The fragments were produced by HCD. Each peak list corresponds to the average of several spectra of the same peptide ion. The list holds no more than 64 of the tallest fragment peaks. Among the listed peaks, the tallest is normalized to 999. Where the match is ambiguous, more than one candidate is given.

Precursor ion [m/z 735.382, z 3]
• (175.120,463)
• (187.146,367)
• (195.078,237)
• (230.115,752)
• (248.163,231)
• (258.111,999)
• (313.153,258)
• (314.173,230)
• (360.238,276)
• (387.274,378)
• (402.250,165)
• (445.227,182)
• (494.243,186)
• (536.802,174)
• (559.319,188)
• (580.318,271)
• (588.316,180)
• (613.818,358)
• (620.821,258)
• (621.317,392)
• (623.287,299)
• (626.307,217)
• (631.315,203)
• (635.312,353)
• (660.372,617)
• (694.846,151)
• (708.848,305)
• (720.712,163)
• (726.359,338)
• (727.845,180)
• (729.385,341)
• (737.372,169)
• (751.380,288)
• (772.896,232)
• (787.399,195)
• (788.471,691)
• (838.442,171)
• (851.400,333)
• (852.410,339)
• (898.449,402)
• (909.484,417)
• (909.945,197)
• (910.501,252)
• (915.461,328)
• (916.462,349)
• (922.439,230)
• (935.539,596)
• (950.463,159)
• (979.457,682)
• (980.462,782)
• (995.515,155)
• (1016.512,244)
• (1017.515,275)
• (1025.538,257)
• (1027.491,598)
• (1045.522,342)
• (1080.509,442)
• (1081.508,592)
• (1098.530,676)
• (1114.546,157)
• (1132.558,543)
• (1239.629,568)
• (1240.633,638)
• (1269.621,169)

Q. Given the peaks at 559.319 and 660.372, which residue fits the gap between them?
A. It works out to 101.053, which fits threonine (T) (residue mass 101.048).

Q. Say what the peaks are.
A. 175.120 y1 +R | 387.274 y3 +VL | 559.319 y5 +GD | 660.372 y6 +T | 788.471 y7 +K | 935.539 y8 +F | 536.802 y9²⁺ +H | 580.318 y10²⁺ +S | 995.515 y17²⁺ | 1045.522 b9 | 1132.558 b10 +S | 1269.621 b11 +H | 635.312 b11²⁺ | 708.848 b12²⁺ +F | 772.896 b13²⁺ +K | 1114.546 b10-H2O | 626.307 b11-H2O²⁺ | 950.463 b17-NH3²⁺ | 187.146 a2 | 729.385 prec-H2O³⁺

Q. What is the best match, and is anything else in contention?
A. TITIRDESESHFKTGDVLR
Estimated confidence: 0.99

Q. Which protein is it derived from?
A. N(4)-acetylcytidine amidohydrolase (yqfB, P67603), residues 22 to 40.

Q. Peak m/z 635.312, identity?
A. m/z 635.312: b11²⁺, the first 11 residues (TITIRDESESH), charge 2+.